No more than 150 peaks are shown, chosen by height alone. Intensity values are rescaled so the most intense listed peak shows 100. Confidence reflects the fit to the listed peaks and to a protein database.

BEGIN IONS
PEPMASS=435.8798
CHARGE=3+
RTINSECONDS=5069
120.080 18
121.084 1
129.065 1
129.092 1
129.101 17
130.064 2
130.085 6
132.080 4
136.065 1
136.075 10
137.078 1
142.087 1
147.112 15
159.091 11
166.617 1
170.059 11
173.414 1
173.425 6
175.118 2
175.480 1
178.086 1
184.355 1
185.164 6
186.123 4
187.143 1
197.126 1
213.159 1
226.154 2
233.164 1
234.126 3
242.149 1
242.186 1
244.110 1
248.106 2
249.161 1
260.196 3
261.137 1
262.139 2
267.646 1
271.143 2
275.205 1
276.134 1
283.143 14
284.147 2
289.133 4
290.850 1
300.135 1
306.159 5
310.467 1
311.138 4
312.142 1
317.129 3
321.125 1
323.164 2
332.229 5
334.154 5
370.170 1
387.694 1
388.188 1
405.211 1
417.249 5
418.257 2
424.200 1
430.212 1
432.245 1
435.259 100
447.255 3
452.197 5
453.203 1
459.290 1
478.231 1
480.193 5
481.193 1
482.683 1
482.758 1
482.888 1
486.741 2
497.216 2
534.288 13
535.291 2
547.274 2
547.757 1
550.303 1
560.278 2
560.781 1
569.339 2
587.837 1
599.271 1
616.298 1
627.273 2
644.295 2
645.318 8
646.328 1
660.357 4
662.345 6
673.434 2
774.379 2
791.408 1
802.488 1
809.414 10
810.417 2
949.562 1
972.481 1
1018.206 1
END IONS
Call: WFYFQSN(deam)GKK
Reliability: very high, 99%
Modified residues: deamidation on N7 | Calculated mass: 1304.6190 Da | Matched intensity: 45% | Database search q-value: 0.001 | Measured neutral mass: 1304.618 Da | Order not fixed by the main ion series: none
Fragment ions: 120.080 = imm. F | 121.084 = imm. F+i | 129.101 = y1-18 | 130.085 = y1-17 | 136.075 = imm. Y | 137.078 = imm. Y+i | 147.112 = y1 | 159.091 = imm. W | 166.617 = y3^2 | 186.123 = int GK | 267.646 = y5^2 | 275.205 = y2 | 276.134 = int FQ | 283.143 = int FY-28 | 284.147 = int FY-28+i | 306.159 = a2 | 311.138 = int FY | 312.142 = int FY+i | 323.164 = y6-17^2 | 332.229 = y3 | 334.154 = b2 | 405.211 = y7^2 | 447.255 = y4 | 478.231 = y8-17^2 | 486.741 = y8^2 | 497.216 = b3 | 534.288 = y5 | 535.291 = y5+i | 560.278 = y9^2 | 560.781 = y9^2+i | 645.318 = y6-17 | 646.328 = y6-17+i | 662.345 = y6 | 791.408 = y7-18 | 809.414 = y7 | 810.417 = y7+i | 972.481 = y8

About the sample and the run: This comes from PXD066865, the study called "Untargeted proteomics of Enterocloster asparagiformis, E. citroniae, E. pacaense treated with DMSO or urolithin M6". Sample details: material: cell lysate; treatment: vehicle (DMSO); time: 4 h. The protease here was trypsin. The instrument in this experiment was Orbitrap Fusion.